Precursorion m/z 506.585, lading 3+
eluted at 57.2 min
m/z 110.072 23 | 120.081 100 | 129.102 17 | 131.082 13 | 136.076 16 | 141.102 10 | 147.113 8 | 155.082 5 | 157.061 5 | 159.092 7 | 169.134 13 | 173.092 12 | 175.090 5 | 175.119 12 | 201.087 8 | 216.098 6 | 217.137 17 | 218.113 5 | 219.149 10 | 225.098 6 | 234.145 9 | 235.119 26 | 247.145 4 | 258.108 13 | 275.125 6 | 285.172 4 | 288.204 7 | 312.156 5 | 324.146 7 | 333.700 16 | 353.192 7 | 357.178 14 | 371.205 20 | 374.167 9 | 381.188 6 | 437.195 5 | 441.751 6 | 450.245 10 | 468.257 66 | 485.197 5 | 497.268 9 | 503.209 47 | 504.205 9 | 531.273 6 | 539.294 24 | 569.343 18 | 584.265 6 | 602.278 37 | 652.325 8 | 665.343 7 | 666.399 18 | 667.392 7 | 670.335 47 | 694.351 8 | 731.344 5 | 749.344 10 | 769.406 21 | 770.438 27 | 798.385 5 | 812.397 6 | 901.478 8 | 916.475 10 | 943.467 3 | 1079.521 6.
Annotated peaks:
147.113 y(1) +K
234.145 y(2) +S
371.205 y(3) +H
468.257 y(4) +P
539.294 y(5) +A
670.335 y(6) +M
769.406 y(7) +V
916.475 y(8) +F
374.167 b(3) +(cam)-TSQ
503.209 b(4) +E
602.278 b(5) +V
749.344 b(6) +F
129.102 y(1)-18
353.192 y(3)-18
450.245 y(4)-18
652.325 y(6)-18
485.197 b(4)-18
584.265 b(5)-18
131.082 a(1)
218.113 a(2)
216.098 SQ internal
219.149 VF-28 internal
225.098 HS internal
235.119 PH internal
247.145 VF internal
258.108 QE internal
357.178 QEV internal
437.195 MAPH internal
110.072 imm(H)
120.081 imm(F)
Candidates: {"(cam)-TSQEVFVMAPHSK": "moderate, 75%", "none of these": "very weak, 25%"}

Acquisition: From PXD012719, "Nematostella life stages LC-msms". Derived from Nematostella vectensis. Protease: trypsin. Instrument = Q Exactive; fragmentation = HCD.